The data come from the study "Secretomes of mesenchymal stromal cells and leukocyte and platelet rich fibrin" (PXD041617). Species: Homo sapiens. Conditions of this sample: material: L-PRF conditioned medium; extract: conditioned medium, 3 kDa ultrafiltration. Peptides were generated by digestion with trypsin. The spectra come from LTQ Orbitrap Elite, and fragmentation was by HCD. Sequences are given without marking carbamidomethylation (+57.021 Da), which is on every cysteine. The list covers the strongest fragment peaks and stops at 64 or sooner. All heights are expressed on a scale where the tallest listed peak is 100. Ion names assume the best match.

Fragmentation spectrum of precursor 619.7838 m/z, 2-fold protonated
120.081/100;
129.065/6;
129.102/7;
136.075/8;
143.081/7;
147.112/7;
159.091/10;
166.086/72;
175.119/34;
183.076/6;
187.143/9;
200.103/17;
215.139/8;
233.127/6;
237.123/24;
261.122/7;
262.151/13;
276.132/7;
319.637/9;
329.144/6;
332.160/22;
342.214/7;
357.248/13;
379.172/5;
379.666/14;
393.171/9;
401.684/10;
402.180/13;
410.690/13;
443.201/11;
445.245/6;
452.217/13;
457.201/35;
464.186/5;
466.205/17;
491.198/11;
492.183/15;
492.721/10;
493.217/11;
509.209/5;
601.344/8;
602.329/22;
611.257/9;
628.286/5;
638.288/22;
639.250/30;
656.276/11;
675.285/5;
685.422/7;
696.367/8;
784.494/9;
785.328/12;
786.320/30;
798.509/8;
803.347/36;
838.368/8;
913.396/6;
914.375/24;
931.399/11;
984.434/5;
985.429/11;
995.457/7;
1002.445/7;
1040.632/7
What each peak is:
- 166.086: y1
- 237.123: y2
- 509.209: b4
- 656.276: b5
- 803.347: b6
- 402.180: b6^2
- 931.399: b7
- 466.205: b7^2
- 1002.445: b8
- 491.198: b4-H2O
- 492.183: b4-NH3
- 639.250: b5-NH3
- 319.637: b5-H2O^2
- 785.328: b6-H2O
- 786.320: b6-NH3
- 393.171: b6-H2O^2
- 913.396: b7-H2O
- 914.375: b7-NH3
- 457.201: b7-H2O^2
- 984.434: b8-H2O
- 492.721: b8-H2O^2
- 493.217: b8-NH3^2
- 628.286: a5
- 143.081: internal AA
- 200.103: internal QA
- 276.132: internal FQ
- 120.081: Imm-F
Likeliest peptide: QQDHFFQAAF
How sure: high
Modifications: none
Theoretical neutral mass: 1237.5516 Da
Precursor mass error: +1.2 ppm
Explained intensity: 59%
Cleavages seen: 6 of 9
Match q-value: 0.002
Specificity: one end was not made by the enzyme
Order not fixed by the main ion series: Q1-H4